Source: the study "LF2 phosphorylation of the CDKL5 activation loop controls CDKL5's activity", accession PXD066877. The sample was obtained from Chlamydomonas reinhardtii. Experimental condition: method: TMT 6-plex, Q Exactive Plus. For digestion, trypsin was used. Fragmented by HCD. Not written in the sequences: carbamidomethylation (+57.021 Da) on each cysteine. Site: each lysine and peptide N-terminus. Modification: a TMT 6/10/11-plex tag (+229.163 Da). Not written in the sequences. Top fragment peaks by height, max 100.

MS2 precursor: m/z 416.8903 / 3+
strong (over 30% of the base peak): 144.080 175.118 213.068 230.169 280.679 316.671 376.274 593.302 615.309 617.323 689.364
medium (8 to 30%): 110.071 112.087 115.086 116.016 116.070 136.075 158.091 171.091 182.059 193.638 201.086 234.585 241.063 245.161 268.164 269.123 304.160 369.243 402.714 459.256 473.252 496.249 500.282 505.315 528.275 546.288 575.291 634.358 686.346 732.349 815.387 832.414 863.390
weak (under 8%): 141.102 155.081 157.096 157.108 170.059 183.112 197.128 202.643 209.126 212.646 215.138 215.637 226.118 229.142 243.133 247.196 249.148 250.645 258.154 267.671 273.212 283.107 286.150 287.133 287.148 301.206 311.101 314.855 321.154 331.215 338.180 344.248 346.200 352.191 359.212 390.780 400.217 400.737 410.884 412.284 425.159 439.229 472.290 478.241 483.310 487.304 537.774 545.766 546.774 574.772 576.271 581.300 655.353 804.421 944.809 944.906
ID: RMDAELER - 99%
PTMs: only the fixed ones
Theoretical neutral mass: 1247.6495 Da
Precursor error: -0.4 ppm
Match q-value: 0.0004
From protein: Uncharacterized protein (CHLRE_06g282200v5, A0A2K3DPR9)
Observed mass: 1247.649 Da
Fragment ions: 112.087 (Imm-R-NH3), 157.108 (y1-H2O), 158.091 (y1-NH3), 175.118 (y1), 193.638 (b1²⁺), 209.126 (y3²⁺), 230.169 (intact tag), 250.645 (b2-NH3²⁺), 286.150 (y2-H2O), 287.133 (y2-NH3), 304.160 (y2), 316.671 (b3²⁺), 352.191 (b4²⁺), 400.217 (y3-NH3), 410.884 (parent-H2O³⁺), 473.252 (b6²⁺), 500.282 (b2-NH3), 528.275 (y4-H2O), 537.774 (b7²⁺), 546.288 (y4), 615.309 (b3-NH3), 617.323 (y5), 686.346 (b4-NH3), 732.349 (y6), 804.421 (a5), 815.387 (b5-NH3), 832.414 (b5), 863.390 (y7)